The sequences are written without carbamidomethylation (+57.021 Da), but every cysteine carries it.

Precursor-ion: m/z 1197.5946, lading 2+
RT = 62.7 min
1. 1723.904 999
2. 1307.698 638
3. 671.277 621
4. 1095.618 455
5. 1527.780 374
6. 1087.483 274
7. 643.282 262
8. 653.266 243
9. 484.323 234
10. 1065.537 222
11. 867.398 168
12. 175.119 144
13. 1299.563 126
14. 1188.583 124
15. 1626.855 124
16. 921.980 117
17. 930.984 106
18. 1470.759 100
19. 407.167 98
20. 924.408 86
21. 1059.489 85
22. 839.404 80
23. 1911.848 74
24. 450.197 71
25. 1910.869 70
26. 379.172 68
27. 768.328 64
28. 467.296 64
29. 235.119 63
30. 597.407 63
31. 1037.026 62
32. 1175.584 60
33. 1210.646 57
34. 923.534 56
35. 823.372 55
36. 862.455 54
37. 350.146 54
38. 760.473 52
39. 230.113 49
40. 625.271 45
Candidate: TYGPDHPVGYPDTAYYLPVIR
Certainty: confident, 99%
PTMs: none
Calculated monoisotopic mass: 2393.1692 Da
Precursor mass error: +2.3 ppm
Bonds covered: 15 of 20
Precursor neutral mass: 2393.175 Da
Fragment annotation:
1723.904	y15
1307.698	y11
671.277	b6
1095.618	y9
1527.780	y13
1087.483	b10
643.282	a6
653.266	b6-H2O
484.323	y4
1065.537	y19++
867.398	b8
175.119	y1
1299.563	b12
1188.583	precursor-H2O++
1626.855	y14
921.980	y16-H2O++
930.984	y16++
1470.759	y12
407.167	GPDH internal
1059.489	a10
839.404	a8
1910.869	b17
768.328	b7
467.296	y4-NH3
235.119	HP internal
597.407	y5
1037.026	y18++
1210.646	y10
923.534	y7
862.455	y15++
350.146	PDH internal
760.473	y6

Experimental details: Sample organism: Moorella thermoacetica ATCC 39073. Sample conditions: strain: ATCC 39073; material: spores; treatment: sporulation at 55 °C; medium: meat liver agar; extract: total spore protein extract. Proteolysis was carried out with trypsin. Acquisition: HCD on Exactive Plus.